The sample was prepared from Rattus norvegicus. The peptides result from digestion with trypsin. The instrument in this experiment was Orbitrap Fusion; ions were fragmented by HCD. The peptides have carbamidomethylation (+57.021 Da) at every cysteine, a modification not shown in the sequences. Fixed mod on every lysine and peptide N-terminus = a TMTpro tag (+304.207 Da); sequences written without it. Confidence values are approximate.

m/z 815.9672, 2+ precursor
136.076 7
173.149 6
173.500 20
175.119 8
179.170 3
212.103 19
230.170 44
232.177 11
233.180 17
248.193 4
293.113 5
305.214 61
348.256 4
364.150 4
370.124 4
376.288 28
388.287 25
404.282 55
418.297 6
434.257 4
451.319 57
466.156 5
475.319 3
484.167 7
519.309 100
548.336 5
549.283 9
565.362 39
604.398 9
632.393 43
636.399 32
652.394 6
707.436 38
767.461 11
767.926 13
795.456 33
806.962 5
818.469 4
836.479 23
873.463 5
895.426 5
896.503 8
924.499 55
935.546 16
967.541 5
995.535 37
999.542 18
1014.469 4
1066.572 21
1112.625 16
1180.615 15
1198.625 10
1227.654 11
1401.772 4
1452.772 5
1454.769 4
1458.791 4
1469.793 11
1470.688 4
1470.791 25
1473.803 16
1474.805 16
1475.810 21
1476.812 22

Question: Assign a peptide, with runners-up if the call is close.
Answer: VDLYEAANK (almost certain)

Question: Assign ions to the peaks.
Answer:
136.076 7 imm Y
173.149 6 unknown
173.500 20 unknown
175.119 8 unknown
179.170 3 unknown
212.103 19 unknown
230.170 44 unknown
232.177 11 unknown
233.180 17 unknown
248.193 4 unknown
293.113 5 int YE
305.214 61 intact tag
348.256 4 unknown
364.150 4 int YEA
370.124 4 unknown
376.288 28 a1
388.287 25 unknown
404.282 55 b1
418.297 6 unknown
434.257 4 unknown
451.319 57 y1
466.156 5 unknown
475.319 3 unknown
484.167 7 unknown
519.309 100 b2
548.336 5 y2-NH3
549.283 9 unknown
565.362 39 y2
604.398 9 a3
632.393 43 b3
636.399 32 y3
652.394 6 unknown
707.436 38 y4
767.461 11 a4
767.926 13 unknown
795.456 33 b4
806.962 5 prec-H2O++
818.469 4 y5-H2O
836.479 23 y5
873.463 5 unknown
895.426 5 unknown
896.503 8 a5
924.499 55 b5
935.546 16 unknown
967.541 5 a6
995.535 37 b6
999.542 18 y6
1014.469 4 unknown
1066.572 21 b7
1112.625 16 y7
1180.615 15 b8
1198.625 10 unknown
1227.654 11 y8
1401.772 4 unknown
1452.772 5 unknown
1454.769 4 unknown
1458.791 4 unknown
1469.793 11 unknown
1470.688 4 unknown
1470.791 25 unknown
1473.803 16 unknown
1474.805 16 unknown
1475.810 21 unknown
1476.812 22 unknown

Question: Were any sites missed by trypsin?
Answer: No missed sites.

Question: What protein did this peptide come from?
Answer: Prostaglandin E synthase 2 (Ptges2, D4AE56), residues 304 to 312 (shared; other genes: 1).